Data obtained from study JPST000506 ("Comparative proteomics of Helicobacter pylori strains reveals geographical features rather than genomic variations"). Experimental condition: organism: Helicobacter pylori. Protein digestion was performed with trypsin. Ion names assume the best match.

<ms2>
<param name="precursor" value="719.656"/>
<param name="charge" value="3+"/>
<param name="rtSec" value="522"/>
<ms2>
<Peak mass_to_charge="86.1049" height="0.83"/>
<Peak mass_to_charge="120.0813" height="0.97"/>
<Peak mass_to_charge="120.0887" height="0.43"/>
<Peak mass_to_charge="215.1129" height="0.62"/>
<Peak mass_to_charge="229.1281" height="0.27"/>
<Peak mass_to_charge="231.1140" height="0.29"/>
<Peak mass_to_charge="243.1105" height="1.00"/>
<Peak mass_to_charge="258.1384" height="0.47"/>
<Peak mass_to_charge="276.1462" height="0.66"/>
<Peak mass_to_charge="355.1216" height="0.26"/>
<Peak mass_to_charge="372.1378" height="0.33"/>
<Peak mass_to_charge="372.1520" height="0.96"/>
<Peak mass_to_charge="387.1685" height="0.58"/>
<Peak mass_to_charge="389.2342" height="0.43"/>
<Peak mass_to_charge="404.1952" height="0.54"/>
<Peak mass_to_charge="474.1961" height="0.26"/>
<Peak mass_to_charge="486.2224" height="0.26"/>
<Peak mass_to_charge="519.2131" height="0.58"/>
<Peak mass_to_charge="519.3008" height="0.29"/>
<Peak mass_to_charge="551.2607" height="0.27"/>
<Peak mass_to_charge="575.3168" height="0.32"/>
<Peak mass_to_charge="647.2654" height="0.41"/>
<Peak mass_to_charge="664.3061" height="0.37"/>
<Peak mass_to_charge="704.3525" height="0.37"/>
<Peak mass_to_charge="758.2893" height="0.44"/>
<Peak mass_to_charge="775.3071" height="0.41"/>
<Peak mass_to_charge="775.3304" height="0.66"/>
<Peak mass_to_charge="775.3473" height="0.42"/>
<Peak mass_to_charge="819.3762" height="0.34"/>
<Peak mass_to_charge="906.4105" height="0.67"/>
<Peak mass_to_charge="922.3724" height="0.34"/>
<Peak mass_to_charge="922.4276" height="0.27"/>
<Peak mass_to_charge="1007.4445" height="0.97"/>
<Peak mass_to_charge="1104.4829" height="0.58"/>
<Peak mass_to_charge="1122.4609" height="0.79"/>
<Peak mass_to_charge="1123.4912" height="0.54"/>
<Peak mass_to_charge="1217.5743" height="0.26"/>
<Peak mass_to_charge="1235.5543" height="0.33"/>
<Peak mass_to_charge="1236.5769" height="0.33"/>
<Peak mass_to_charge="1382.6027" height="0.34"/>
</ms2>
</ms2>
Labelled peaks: 389.2342 [y3 +IEK], 575.3168 [y4 +W], 704.3525 [y5 +E], 819.3762 [y6 +D], 906.4105 [y7 +S], 1007.4445 [y8 +T], 1122.4609 [y9 +D], 1235.5543 [y10 +L], 243.1105 [b2 +(+57.02)-NA], 372.1520 [b3 +E], 519.2131 [b4 +F], 647.2654 [b5 +Q], 775.3304 [b6 +Q], 258.1384 [y2-H2O], 1104.4829 [y9-H2O], 1217.5743 [y10-H2O], 355.1216 [b3-NH3], 758.2893 [b6-NH3], 215.1129 [a2], 120.0813 [imm(F)]
Assignment: (+57.02)-NAEFQQFLDTSDEWIEK
Estimated confidence: moderate, 75%
Close rivals: n/a